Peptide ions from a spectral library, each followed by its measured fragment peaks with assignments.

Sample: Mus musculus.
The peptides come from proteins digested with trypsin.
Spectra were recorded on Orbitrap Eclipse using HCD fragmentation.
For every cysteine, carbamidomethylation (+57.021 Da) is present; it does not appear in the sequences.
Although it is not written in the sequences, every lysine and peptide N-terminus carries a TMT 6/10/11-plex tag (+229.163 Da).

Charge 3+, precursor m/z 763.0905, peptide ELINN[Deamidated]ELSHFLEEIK
-----
110.071:999 H immonium
120.081:236 F immonium
136.076:142
175.119:179
181.572:512
181.579:194
183.149:199
211.144:103
225.098:193 internal SH
230.170:732 cleaved tag
248.181:102
257.140:140 internal HF-CO
285.135:109 internal HF
331.218:96 a1
359.213:299 b1
376.276:777 y1
472.297:326 b2
473.328:114
489.360:351 y2
503.285:137
517.309:99
585.381:398 b3
618.403:317 y3
626.839:101
631.833:96 b9-H2O^2+
632.335:103 b9-H2O^2+ M+1
640.839:97 b9^2+
666.349:127
699.424:357 b4
747.445:488 y4
814.451:467 b5
836.453:115
860.529:499 y5
943.494:611 b6
1007.597:425 y6
1056.578:254 b7
1064.568:100
1115.613:108 a8
1125.600:327 b8-H2O
1143.610:310 b8
-----
Est. probability: 0.98

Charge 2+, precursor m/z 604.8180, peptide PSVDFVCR
-----
110.071:193
116.071:52
120.081:214 F immonium
133.043:101 C(cam) immonium
158.092:92 y1-NH3
159.092:59
175.119:386 y1
186.153:75
188.160:94
203.060:62
230.170:709 cleaved tag
248.181:64
318.123:298 y2-NH3
335.150:91 y2
376.276:109
399.187:74
414.255:141 b2
485.328:74 a3
505.228:106
505.318:88
513.323:90 b3
551.835:49
556.365:49
565.832:51
581.286:804 y4
620.364:62
628.350:999 b4
634.361:62
696.313:90 y5
747.424:121 a5
775.418:452 b5
846.492:83 a6
874.486:122 b6
882.413:102 y7
979.465:244
1033.477:128
1036.486:126
1050.502:208
1051.501:372
1053.512:314
-----
Est. probability: 0.99

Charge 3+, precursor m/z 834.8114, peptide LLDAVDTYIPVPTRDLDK
-----
136.076:258 Y immonium
169.133:63
173.149:57
181.572:55
188.160:59
230.170:999 cleaved tag
315.259:265 a1
343.254:402 b1
376.276:461 y1
456.338:164 b2
471.313:81
491.303:77 y2
528.798:58 y7-NH3^2+
571.366:612 b3
604.387:108 y3
635.373:119 y9^2+
642.403:305 b4
719.414:69 y4
741.471:156 b5
823.970:142 y12^2+
824.471:227 y12^2+ M+1
856.498:388 b6
894.468:152
939.535:105 b7-H2O
957.546:212 b7
966.536:67 y15^2+
967.037:122 y15^2+ M+1
1024.550:60
1056.589:138 y7-NH3
1064.582:105
1073.609:113 y7
1081.093:73
1102.599:72 b8-H2O
1120.609:124 b8
1173.153:89
1173.655:143
1233.693:82 b9
1252.712:95 y9-NH3
1269.736:313 y9
1272.666:66
-----
Est. probability: 0.99